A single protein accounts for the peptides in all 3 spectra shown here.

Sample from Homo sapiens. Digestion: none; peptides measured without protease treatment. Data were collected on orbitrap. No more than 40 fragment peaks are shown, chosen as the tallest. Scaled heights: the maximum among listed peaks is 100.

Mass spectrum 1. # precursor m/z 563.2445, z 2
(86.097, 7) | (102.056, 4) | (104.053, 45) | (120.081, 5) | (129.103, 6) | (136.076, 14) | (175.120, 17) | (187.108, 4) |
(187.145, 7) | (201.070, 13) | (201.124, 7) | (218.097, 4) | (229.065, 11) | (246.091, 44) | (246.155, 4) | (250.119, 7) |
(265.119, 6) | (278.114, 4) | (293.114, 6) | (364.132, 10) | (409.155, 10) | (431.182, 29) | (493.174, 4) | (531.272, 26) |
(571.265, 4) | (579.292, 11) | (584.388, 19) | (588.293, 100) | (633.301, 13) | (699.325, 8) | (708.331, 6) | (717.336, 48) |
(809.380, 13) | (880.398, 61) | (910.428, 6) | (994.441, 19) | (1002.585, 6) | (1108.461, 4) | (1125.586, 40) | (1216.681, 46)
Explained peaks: 588.293 (y6), 880.398 (y8), 717.336 (y7), 104.053 (imm(M)), 246.091 (b2), 531.272 (y5), 994.441 (y9), 175.120 (y1), 136.076 (imm(Y)), 229.065 (b2-NH3), 409.155 (b3), 699.325 (y7-H2O), 250.119 (int(NY-CO)), 265.119 (int(YE-CO)), 293.114 (int(YE)), 571.265 (y6-NH3), 246.155 (y2), 102.056 (imm(E)), 218.097 (a2), 278.114 (int(NY))
Peptide matches: {"MNYEGPGMAR": "99%"}

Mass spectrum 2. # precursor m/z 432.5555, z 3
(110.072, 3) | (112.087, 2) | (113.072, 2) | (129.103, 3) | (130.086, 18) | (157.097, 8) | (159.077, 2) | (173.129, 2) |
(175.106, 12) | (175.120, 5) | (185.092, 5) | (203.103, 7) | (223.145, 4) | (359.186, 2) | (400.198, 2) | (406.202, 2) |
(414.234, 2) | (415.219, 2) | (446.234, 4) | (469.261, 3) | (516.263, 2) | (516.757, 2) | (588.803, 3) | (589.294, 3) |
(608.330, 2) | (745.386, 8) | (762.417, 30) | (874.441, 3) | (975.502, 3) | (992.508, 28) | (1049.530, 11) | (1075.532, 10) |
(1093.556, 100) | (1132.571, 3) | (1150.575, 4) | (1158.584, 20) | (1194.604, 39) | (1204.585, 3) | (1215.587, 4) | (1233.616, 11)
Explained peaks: 1093.556 (y8), 1194.604 (y9), 762.417 (y5), 992.508 (y7), 175.106 (a2), 745.386 (y5-NH3), 203.103 (b2), 185.092 (b2-H2O), 175.120 (y1), 446.234 (y6 2+), 588.803 (y9-H2O 2+), 589.294 (y9-NH3 2+), 110.072 (imm(H)), 469.261 (y3), 874.441 (y6-NH3), 112.087 (imm(R-NH3)), 608.330 (y4-NH3)
Peptide matches: {"TTTTEHRFFR": "99%"}

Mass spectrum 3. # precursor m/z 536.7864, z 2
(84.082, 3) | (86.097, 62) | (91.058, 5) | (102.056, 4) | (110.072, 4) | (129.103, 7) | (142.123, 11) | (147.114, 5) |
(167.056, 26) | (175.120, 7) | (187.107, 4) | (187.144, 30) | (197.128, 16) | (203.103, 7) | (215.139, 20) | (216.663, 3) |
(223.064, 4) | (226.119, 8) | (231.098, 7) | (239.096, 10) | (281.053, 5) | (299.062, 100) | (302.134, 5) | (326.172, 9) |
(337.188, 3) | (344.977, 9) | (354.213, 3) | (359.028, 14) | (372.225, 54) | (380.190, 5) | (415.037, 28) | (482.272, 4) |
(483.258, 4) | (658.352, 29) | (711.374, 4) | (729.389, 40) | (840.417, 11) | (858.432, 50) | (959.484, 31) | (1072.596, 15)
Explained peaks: 86.097 (imm(L/I)), 372.225 (y3), 858.432 (y8), 729.389 (y7), 959.484 (y9), 187.144 (a2), 658.352 (y6), 215.139 (b2), 197.128 (b2-H2O), 840.417 (y8-H2O), 326.172 (b3-H2O), 226.119 (int(QP)), 129.103 (y1-H2O), 231.098 (int(TE)), 203.103 (int(TE-CO)), 147.114 (y1), 302.134 (int(TEA)), 102.056 (imm(E)), 483.258 (y4-NH3), 482.272 (y4-H2O), 711.374 (y7-H2O), 354.213 (y3-H2O), 84.082 (imm(K-NH3))
Peptide matches: {"ITEAGTQPQK": "99%"}

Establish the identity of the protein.
Serine/threonine-protein kinase WNK1 (WNK1, Q9H4A3).